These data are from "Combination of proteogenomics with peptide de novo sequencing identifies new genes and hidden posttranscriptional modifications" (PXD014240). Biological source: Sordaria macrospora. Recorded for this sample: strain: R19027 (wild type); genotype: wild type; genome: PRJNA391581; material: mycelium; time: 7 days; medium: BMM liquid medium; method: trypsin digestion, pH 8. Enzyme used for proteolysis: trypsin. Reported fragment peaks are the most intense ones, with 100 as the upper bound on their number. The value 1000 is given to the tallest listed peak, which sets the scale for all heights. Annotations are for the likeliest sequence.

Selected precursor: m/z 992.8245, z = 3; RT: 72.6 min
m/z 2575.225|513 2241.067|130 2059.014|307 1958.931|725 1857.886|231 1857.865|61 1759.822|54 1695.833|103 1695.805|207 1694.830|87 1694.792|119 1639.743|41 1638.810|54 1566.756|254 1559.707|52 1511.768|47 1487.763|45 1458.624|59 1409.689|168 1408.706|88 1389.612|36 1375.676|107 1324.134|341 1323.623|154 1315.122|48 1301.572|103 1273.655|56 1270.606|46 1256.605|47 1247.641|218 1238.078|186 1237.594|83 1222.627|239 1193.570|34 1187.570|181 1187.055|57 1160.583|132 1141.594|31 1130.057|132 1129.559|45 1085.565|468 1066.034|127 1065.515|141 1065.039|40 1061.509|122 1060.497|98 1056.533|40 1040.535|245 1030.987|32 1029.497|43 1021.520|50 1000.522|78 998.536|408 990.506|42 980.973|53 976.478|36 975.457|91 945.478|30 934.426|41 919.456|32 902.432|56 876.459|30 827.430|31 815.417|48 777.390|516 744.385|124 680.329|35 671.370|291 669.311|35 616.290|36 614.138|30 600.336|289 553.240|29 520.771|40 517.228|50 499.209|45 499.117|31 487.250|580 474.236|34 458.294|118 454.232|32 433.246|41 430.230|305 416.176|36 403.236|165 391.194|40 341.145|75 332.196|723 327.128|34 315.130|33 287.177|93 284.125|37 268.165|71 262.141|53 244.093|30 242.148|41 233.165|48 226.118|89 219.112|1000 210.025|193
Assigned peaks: 219.112: b2, 226.118: internal-GPA, 242.148: internal-ALG, 244.093: internal-DQ, 262.141: y2, 268.165: internal-LGP, 284.125: internal-PAD, 315.130: internal-DQA, 332.196: b3, 341.145: internal-GPAD, 403.236: b4, 416.176: internal-TDQA, 430.230: y4, 433.246: internal-FIAT, 487.250: y5, 600.336: y6, 671.370: y7, 902.432: b9-NH3, 919.456: b9, 980.973: b19-H2O++, 998.536: y10, 1000.522: b10-H2O, 1029.497: y20++, 1065.039: y21++, 1085.565: y11, 1222.627: y12, 1408.706: y13, 1566.756: y15, 1694.830: y17, 1695.833: y17 isotope, 1857.886: y18, 1958.931: y19
Candidates:
1) AFIATTDQAVTYGAGTWHSPMVALGPADK: 0.99
Modified residues: none | Formula: C134H202N34O41S | Calculated monoisotopic mass: 2975.4487 Da | Mass error: +1.0 ppm | Bonds covered: 18 of 28 | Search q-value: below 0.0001 | Protein's organism: Sordaria macrospora | Measured neutral mass: 2975.452 Da | Residues whose order the peaks leave open: A1-F2, T5-Q8, G13-A14, G15-T16, P20-V22, P26-A27, D28-K29